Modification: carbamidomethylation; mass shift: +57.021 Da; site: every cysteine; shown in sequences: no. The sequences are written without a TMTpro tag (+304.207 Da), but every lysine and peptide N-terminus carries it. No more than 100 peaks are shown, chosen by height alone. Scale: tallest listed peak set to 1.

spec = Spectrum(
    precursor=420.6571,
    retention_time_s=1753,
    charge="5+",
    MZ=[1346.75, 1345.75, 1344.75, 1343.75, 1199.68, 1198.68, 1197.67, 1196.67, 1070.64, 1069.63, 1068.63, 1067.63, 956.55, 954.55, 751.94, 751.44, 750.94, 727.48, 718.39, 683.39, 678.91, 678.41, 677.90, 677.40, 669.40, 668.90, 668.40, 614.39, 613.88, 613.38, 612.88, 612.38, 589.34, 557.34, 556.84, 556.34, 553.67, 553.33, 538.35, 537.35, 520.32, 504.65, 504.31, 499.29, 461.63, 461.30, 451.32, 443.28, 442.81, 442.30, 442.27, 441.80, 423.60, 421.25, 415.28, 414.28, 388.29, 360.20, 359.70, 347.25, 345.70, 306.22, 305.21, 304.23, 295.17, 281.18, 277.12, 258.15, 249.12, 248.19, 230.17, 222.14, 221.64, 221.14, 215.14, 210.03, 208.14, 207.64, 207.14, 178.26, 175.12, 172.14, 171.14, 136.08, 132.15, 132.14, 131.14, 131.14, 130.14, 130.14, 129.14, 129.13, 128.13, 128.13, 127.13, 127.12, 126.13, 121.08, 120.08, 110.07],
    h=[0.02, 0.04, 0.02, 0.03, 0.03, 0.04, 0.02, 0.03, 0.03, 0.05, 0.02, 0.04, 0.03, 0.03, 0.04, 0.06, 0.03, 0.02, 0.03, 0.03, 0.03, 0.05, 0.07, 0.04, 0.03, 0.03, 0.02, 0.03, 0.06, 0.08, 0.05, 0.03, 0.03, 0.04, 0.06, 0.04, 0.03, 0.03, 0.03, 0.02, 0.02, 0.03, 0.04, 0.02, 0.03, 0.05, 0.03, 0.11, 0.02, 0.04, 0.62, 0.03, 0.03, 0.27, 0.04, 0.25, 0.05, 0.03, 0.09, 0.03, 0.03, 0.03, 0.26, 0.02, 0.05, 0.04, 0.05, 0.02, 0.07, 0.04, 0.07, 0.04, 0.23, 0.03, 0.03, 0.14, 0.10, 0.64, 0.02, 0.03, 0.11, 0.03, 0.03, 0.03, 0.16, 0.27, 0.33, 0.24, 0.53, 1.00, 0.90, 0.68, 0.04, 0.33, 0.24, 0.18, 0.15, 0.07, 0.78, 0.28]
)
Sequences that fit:
  HFELGGDKKR [almost certain]
Molecular formula: C76[13C]21H158N20[15N]6O24
Calculated monoisotopic mass: 2098.2469 Da
Share of listed intensity explained: 73%
Bonds covered: 6 of 9
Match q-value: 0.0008
Neutral mass: 2098.249 Da
Fragment ions: 130.14 [tag reporter], 129.14 [tag reporter], 120.08 [F immonium], 129.13 [tag reporter], 442.27 [b1], 130.14 [tag reporter], 128.13 [tag reporter], 131.14 [tag reporter], 110.07 [H immonium], 132.14 [tag reporter], 305.21 [whole tag], 414.28 [a1], 127.13 [tag reporter], 131.14 [tag reporter], 221.64 [b1(2+)], 127.12 [tag reporter], 132.15 [tag reporter], 126.13 [tag reporter], 443.28 [b1 13C], 175.12 [y1], 359.70 [b3(2+)], 121.08 [F immonium 13C], 249.12 [int(FE-CO)], 461.30 [y7(3+)], 295.17 [b2(2+)], 277.12 [int(FE)], 415.28 [a1 13C], 128.13 [tag reporter], 222.14 [b1(2+) 13C], 504.31 [y8(3+)], 423.60 [y6(3+)], 347.25 [y3(3+)], 461.63 [y7(3+) 13C], 589.34 [b2], 360.20 [b3(2+) 13C], 504.65 [y8(3+) 13C], 553.33 [y9(3+)], 718.39 [b3], 553.67 [y9(3+) 13C], 306.22 [whole tag 13C]

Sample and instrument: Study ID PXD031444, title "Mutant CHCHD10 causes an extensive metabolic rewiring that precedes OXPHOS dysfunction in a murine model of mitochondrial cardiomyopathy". Sample origin: Mus musculus. Recorded for this sample: material: heart. The proteins had been digested by trypsin. Mass spectrometer Orbitrap Fusion Lumos, fragmentation HCD.